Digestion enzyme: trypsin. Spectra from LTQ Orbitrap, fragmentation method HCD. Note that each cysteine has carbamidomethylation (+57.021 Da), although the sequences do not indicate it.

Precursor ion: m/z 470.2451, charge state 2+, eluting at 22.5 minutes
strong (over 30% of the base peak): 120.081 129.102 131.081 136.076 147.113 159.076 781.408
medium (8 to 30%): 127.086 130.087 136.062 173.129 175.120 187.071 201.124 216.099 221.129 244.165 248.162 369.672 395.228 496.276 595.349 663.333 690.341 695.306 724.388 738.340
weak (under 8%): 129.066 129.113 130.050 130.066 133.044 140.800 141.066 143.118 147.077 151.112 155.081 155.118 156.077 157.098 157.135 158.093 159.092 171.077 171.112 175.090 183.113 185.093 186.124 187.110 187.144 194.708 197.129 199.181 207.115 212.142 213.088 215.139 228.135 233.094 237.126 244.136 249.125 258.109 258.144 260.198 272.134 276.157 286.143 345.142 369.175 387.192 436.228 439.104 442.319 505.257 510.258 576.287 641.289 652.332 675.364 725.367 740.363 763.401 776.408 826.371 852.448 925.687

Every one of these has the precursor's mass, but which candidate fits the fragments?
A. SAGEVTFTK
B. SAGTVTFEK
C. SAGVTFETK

A
Counting the matched b and y ions gives 11 for A, 7 for B and 7 for C.

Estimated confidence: very strong, 99%
Identified fragments: 120.081 (immonium F) | 129.066 (int. AG) | 129.102 (y1-H2O) | 130.087 (y1-NH3) | 131.081 (a2) | 141.066 (b2-H2O) | 147.113 (y1) | 159.076 (b2) | 173.129 (int. VT-CO) | 183.113 (int. VT-H2O) | 187.071 (int. GE) | 201.124 (int. VT) | 216.099 (b3) | 221.129 (int. TF-CO) | 248.162 (y2) | 249.125 (int. TF) | 258.109 (int. AGE) | 345.142 (b4) | 395.228 (y3) | 496.276 (y4) | 595.349 (y5) | 724.388 (y6) | 763.401 (y7-H2O) | 781.408 (y7) | 852.448 (y8)